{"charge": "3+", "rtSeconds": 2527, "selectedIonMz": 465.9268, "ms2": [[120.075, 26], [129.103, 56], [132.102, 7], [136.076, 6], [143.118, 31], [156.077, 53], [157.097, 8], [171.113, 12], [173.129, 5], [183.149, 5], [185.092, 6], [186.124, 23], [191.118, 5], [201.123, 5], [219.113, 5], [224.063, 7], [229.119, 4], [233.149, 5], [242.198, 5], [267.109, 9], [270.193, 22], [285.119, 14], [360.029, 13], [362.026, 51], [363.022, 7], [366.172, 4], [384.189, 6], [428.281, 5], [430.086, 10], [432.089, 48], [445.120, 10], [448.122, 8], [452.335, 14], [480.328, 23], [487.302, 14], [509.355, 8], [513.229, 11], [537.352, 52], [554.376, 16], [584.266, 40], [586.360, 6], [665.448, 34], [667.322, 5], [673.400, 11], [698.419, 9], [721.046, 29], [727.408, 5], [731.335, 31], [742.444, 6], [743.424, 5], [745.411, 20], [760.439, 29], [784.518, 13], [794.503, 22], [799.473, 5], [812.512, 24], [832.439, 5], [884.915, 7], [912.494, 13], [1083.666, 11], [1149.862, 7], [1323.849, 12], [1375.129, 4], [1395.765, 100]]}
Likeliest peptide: RIPLGKFAEVEH
Estimated probability: 0.99
Chemical formula: C64H102N18O17; Intensity explained: 36%; Backbone bonds with an ion: 9 of 11; Taxon: Homo sapiens; Neutral mass: 1394.759 Da
Fragment ions:
y1: 156.077
a2: 242.198
y2-H2O: 267.109
b2: 270.193
y2: 285.119
y6^2: 366.172
y3: 384.189
a4: 452.335
b4: 480.328
a5: 509.355
y4: 513.229
b5: 537.352
y5: 584.266
b6: 665.448
y6: 731.335
a7: 784.518
b7-H2O: 794.503
b7: 812.512

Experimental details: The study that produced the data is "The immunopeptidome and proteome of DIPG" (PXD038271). Organism(s): Homo sapiens. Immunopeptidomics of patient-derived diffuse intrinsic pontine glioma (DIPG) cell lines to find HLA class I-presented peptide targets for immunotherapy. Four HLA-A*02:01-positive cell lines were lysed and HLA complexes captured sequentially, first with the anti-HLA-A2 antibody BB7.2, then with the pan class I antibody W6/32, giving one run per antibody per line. Data were acquired on peptides that had not been treated with a protease.